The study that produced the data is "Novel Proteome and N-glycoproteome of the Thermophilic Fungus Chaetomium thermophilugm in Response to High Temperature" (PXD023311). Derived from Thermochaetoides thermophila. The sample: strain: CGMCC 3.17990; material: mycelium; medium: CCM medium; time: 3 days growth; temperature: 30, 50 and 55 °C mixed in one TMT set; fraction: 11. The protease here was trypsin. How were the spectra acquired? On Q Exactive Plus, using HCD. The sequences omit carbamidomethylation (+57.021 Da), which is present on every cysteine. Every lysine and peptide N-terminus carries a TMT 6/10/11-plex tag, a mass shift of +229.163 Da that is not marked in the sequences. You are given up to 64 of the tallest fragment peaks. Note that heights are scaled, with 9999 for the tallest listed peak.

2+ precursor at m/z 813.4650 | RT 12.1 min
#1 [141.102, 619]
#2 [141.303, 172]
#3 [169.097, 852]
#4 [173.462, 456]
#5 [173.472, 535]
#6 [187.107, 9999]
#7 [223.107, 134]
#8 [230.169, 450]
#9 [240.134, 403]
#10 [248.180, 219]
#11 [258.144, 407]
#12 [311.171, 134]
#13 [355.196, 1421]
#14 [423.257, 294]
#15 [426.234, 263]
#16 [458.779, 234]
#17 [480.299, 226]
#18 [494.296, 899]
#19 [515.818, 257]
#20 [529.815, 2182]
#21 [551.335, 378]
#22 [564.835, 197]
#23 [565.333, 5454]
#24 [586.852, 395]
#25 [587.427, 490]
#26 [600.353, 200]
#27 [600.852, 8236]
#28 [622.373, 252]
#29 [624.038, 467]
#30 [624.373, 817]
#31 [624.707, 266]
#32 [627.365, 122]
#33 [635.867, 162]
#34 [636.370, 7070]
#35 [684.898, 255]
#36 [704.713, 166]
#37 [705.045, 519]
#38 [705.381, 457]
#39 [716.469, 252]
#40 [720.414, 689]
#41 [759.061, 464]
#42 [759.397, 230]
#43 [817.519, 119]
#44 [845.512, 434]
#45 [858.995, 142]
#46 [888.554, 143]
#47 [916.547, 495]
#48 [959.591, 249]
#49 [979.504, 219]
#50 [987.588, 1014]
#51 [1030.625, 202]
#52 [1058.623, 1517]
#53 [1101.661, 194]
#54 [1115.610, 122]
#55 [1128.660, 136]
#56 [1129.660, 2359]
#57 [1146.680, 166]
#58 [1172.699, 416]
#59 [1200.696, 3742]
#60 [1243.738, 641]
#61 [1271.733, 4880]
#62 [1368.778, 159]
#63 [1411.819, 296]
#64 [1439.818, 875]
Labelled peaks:
* 187.107 = y2+
* 258.144 = y3+
* 355.196 = y4+
* 426.234 = y5+
* 587.427 = b1+
* 716.469 = b2+
* 845.512 = b3+
* 916.547 = b4+
* 987.588 = b5+
* 1058.623 = b6+
* 529.815 = b6++
* 1129.660 = b7+
* 565.333 = b7++
* 1200.696 = b8+
* 600.852 = b8++
* 1271.733 = b9+
* 636.370 = b9++
* 1368.778 = b10+
* 684.898 = b10++
* 1439.818 = b11+
* 720.414 = b11++
* 169.097 = y2-H2O+
* 240.134 = y3-H2O+
* 627.365 = b9-H2O++
* 817.519 = a3+
* 888.554 = a4+
* 959.591 = a5+
* 1030.625 = a6+
* 1101.661 = a7+
* 1172.699 = a8+
* 1243.738 = a9+
* 1411.819 = a11+
* 311.171 = int(AAAP)
* 230.169 = intact tag
Shortlist:
1) KEEAAAAAAPAPA (prob. 0.99)
Theoretical neutral mass: 1624.9190 Da | Backbone bonds with an ion: 11 of 12 | Species: Chaetomium thermophilum | Order not shown by the fragments: P12-A13